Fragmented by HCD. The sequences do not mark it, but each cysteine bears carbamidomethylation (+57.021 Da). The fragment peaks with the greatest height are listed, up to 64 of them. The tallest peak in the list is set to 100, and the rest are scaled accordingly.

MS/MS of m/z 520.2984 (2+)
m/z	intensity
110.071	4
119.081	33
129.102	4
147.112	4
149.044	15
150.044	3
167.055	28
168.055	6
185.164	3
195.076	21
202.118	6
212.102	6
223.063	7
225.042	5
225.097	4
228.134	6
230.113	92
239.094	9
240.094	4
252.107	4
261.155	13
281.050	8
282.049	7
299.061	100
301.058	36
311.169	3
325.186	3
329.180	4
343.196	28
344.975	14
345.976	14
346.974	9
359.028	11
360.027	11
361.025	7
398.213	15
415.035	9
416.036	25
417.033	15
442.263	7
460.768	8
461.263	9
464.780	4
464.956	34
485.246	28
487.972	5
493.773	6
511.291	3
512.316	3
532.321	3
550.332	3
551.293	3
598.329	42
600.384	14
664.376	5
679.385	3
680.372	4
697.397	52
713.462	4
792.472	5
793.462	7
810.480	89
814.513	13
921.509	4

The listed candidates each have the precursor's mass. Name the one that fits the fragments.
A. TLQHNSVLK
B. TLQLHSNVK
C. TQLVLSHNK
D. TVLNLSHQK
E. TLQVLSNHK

Selected: C, TQLVLSHNK. How many b and y ions match? 3 for A, 4 for B, 10 for C, 1 for D and 7 for E.

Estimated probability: 99%
Assignments: 110.071 -> imm H; 129.102 -> y1-H2O+; 147.112 -> y1+; 202.118 -> a2+; 212.102 -> b2-H2O+; 225.097 -> internal SH; 230.113 -> b2+; 252.107 -> internal HN; 261.155 -> y2+; 325.186 -> b3-H2O+; 343.196 -> b3+; 398.213 -> y3+; 442.263 -> b4+; 460.768 -> y8-H2O++; 461.263 -> y8-NH3++; 485.246 -> y4+; 511.291 -> p-H2O++; 598.329 -> y5+; 679.385 -> y6-H2O+; 680.372 -> y6-NH3+; 697.397 -> y6+; 792.472 -> y7-H2O+; 810.480 -> y7+; 921.509 -> y8-NH3+